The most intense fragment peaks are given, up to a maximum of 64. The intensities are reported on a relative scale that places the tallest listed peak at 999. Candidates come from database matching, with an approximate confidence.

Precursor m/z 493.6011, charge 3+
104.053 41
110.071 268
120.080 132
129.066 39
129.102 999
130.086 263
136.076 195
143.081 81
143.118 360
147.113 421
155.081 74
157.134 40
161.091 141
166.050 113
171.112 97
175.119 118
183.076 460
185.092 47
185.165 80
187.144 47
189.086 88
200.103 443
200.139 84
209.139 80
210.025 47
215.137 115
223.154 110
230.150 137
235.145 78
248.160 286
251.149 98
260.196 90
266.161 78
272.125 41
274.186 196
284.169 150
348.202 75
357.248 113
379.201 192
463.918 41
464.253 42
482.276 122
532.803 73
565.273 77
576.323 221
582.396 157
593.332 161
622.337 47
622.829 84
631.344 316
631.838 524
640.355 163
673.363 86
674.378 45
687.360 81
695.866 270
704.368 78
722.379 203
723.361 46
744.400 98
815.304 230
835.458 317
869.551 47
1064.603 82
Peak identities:
129.102 y1-H2O
631.838 y11-NH3^2
183.076 b2-NH3
200.103 b2
147.113 y1
835.458 y7
631.344 y11-H2O^2
248.160 y2
695.866 y12-NH3^2
130.086 y1-NH3
576.323 y10^2
722.379 y6
379.201 y3
640.355 y11^2
593.332 y5
161.091 ST-CO internal
230.150 y2-H2O
482.276 y8^2
215.137 TI internal
189.086 ST internal
1064.603 y9
704.368 y12^2
532.803 y9^2
187.144 TI-CO internal
104.053 immonium M
Top candidate: AQQSTKLETIMTK, 0.99
Elemental formula: C62H111N17O22S | Theoretical neutral mass: 1477.7810 Da | Precursor mass error: +0.3 ppm | Intensity explained: 61% | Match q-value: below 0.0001 | Protein: Inosine-5'-monophosphate dehydrogenase (A0A7M7T9R4) | Location: 175-187 | Precursor neutral mass: 1477.781 Da

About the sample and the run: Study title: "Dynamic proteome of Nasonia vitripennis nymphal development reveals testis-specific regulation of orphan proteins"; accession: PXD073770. Sampled organism(s): Nasonia vitripennis. Digestion protease: trypsin. Instrument | Q Exactive HF.